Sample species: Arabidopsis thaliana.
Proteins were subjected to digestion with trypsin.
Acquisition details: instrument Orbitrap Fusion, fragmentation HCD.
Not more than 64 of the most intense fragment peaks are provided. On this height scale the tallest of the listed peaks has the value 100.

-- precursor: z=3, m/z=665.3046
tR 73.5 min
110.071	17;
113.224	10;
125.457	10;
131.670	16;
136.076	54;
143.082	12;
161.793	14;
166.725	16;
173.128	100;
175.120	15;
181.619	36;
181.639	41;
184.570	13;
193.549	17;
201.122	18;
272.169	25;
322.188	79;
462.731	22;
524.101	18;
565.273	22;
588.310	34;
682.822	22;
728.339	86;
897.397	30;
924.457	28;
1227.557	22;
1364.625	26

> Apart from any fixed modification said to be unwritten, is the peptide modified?
No reportable modification.

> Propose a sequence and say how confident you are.
SINWEHESSPVYQDFR
Match confidence: almost certain

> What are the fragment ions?
- imm(H), 110.071
- imm(Y), 136.076
- a2, 173.128
- y1, 175.120
- b2, 201.122
- y2, 322.188
- y7^2, 462.731
- y4, 565.273
- y11^2, 682.822
- y5, 728.339
- y14^2, 897.397
- y7, 924.457
- y10, 1227.557
- y11, 1364.625

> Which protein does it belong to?
Ceramide synthase 1 LOH3 (LOH3, Q6NQI8), residues 9 to 24.